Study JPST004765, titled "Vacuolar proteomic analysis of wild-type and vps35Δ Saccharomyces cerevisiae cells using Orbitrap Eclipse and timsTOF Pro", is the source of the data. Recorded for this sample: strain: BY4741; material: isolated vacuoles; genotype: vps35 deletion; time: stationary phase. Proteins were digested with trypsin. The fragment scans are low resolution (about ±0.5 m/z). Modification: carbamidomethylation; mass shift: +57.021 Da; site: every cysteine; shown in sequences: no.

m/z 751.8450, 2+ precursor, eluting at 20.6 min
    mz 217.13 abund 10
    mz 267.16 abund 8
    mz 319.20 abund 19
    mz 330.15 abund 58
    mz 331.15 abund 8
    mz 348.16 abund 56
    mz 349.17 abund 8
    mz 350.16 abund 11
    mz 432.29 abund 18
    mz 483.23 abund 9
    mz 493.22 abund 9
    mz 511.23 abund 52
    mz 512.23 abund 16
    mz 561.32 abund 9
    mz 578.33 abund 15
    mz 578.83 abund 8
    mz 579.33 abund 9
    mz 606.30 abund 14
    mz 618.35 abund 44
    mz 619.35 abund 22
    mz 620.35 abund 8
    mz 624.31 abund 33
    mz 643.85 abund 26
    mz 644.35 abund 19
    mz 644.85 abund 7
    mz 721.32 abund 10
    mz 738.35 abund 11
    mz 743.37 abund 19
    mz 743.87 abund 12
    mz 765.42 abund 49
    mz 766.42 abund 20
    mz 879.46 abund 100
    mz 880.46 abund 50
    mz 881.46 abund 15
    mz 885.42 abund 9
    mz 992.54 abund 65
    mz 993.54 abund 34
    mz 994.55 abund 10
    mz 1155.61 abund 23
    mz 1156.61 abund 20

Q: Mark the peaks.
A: 319.20: y(3); 432.29: y(4); 561.32: y(5); 618.35: y(6); 765.42: y(7); 879.46: y(8); 992.54: y(9); 1155.61: y(10); 578.33: y(10)²⁺; 643.85: y(11)²⁺; 217.13: b(2); 348.16: b(3); 511.23: b(4); 624.31: b(5); 738.35: b(6); 885.42: b(7); 330.15: b(3)-H2O; 493.22: b(4)-H2O; 606.30: b(5)-H2O; 721.32: b(6)-NH3; 483.23: a(4); 512.23: b(4) iso1; 619.35: y(6) iso1; 766.42: y(7) iso1; 880.46: y(8) iso1; 993.54: y(9) iso1; 1156.61: y(10) iso1

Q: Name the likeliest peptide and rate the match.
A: DTMYLNFGELGDK [almost certain]